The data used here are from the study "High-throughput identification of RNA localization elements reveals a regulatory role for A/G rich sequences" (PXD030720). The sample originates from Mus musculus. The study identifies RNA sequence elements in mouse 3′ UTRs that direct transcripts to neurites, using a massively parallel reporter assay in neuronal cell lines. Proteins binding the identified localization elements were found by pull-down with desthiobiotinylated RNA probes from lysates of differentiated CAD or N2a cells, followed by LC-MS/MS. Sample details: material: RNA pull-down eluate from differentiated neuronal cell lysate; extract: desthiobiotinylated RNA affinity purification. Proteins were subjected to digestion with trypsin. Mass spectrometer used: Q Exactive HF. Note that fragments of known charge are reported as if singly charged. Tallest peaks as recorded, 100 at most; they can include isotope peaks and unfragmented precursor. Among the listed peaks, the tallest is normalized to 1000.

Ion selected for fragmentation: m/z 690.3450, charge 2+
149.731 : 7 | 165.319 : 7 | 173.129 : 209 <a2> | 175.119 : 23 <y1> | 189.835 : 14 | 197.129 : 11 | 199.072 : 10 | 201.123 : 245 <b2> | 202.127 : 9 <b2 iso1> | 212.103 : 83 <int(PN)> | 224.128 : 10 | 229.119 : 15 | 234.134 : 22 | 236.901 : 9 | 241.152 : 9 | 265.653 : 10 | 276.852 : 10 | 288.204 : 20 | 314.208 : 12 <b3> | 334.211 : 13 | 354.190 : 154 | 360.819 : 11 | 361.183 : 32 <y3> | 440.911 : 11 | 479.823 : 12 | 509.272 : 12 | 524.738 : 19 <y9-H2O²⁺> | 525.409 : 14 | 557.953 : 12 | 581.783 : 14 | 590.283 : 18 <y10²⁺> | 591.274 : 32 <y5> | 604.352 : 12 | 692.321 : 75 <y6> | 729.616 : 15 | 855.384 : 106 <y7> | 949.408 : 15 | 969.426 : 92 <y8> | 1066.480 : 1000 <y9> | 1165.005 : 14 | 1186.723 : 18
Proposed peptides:
1. SLLPNYTTEGER (confident)
Modifications: none | Calculated mass: 1378.6729 Da | Backbone bonds with an ion: 8 of 11 | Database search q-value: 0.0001 | Order not fixed by the main ion series: S1-L2, T8-E9, G10-E11